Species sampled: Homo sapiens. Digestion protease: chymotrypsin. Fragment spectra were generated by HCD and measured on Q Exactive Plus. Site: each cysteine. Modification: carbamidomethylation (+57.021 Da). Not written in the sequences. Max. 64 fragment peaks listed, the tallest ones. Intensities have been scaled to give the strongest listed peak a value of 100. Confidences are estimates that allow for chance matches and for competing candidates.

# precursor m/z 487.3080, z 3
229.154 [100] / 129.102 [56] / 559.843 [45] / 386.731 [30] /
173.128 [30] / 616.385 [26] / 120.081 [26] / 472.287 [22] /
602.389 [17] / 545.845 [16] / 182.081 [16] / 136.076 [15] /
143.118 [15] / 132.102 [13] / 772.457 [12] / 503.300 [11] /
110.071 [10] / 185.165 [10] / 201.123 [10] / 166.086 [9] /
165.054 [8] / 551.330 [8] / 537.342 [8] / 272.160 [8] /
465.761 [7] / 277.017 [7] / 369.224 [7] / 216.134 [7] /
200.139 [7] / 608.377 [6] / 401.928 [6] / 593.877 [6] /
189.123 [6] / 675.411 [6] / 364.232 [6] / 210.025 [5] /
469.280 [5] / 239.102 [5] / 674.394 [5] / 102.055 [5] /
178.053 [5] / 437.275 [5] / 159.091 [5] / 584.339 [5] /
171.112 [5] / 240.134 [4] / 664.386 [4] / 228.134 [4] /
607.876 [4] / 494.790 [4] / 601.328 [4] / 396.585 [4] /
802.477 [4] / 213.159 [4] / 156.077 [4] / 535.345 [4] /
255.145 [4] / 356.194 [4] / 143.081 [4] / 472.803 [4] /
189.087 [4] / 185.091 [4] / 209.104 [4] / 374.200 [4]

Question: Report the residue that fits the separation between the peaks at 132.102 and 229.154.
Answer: The gap equals 97.052 and corresponds to proline (P), which has a residue mass of 97.053.

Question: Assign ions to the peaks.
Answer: 102.06 [E immonium], 110.07 [H immonium], 132.10 [y1], 229.15 [y2], 437.28 [b7-H2O++], 494.79 [b8-NH3++], 503.30 [b8++], 535.35 [b4], 551.33 [b9-NH3++], 559.84 [b9++], 607.88 [b10-NH3++], 616.39 [b10++], 664.39 [b5]

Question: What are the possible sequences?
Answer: KRLHEKVNIIPL
Confidence in the match: firm, 99%

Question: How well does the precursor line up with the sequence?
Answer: Compared with the calculated m/z (487.3084), the error amounts to -0.9 ppm.